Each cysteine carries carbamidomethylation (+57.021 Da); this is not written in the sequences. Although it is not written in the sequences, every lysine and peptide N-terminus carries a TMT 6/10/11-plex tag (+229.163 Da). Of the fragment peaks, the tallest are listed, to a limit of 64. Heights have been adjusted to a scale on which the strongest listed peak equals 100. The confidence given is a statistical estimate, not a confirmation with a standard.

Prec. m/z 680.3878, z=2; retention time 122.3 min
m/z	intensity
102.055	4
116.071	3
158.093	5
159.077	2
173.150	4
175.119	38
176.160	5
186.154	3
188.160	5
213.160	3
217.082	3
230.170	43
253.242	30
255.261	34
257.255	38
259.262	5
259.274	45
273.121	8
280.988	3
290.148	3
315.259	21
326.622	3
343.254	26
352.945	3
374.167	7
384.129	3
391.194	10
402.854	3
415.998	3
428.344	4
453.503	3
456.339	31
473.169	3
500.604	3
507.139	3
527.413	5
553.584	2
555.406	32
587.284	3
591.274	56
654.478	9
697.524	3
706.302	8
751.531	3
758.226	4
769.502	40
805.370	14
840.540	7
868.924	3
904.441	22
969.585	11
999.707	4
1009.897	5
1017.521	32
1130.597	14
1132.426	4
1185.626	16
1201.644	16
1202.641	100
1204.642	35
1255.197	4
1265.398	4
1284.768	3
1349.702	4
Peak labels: 102.055 -> imm E; 158.093 -> y1-NH3; 175.119 -> y1; 213.160 -> int(LV); 217.082 -> int(TD); 230.170 -> intact tag; 273.121 -> y2-NH3; 290.148 -> y2; 315.259 -> a1; 343.254 -> b1; 374.167 -> y3-NH3; 391.194 -> y3; 428.344 -> a2; 456.339 -> b2; 527.413 -> a3; 555.406 -> b3; 591.274 -> y5; 654.478 -> b4; 706.302 -> y6; 769.502 -> b5; 805.370 -> y7; 840.540 -> b6; 904.441 -> y8; 969.585 -> b7; 1017.521 -> y9
Top candidate: LLVVDAETDR, 99%
Modified residues: only the fixed ones
Chemical formula: C56[13C]4H103N14[15N]O20
Error: +0.2 ppm
Matched intensity: 51%
Protein's organism: Mytilus galloprovincialis
Measured neutral mass: 1358.761 Da
Residues the ladder does not order: none

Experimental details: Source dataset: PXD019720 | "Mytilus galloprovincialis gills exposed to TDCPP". Sample organism: Mytilus galloprovincialis. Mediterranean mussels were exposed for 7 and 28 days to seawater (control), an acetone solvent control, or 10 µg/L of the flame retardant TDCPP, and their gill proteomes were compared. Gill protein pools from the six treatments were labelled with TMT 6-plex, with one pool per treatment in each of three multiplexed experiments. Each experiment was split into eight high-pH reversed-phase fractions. Conditions of this sample: run type: fraction series; material: gills; mixed conditions: control, solvent control (acetone) and TDCPP 10 µg/L at 7 and 28 days; extract: high pH reversed-phase peptide fraction; fraction: fraction 3. Protease: trypsin. Spectrometer: LTQ Orbitrap Elite.